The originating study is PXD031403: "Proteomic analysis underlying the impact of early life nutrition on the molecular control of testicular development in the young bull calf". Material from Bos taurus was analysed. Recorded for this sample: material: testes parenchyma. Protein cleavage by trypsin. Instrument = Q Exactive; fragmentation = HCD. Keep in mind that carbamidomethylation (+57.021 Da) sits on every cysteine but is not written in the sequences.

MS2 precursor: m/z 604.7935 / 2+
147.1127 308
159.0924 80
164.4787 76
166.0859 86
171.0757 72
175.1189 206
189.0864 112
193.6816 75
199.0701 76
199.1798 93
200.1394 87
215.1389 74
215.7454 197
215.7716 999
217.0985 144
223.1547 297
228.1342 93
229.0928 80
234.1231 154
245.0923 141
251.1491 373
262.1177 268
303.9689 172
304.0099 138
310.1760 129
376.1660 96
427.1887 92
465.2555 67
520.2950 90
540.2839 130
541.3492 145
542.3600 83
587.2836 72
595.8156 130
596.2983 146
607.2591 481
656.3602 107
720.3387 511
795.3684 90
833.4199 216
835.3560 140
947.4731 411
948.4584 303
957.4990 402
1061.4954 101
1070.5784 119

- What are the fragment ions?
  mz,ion
147.11,y1
234.12,a2
245.09,b2-NH3
262.12,b2
376.17,b3
607.26,y5
720.34,y6
833.42,y7
947.47,y8
1061.50,y9

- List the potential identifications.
  FNNLLSEEDK (prob. 99%)

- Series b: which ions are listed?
  b2 and b3.

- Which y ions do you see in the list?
  y1, y5, y6, y7, y8 and y9.

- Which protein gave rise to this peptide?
  Serine/threonine-protein kinase Chk2 (CHEK2, Q58DJ9), residues 486 to 495.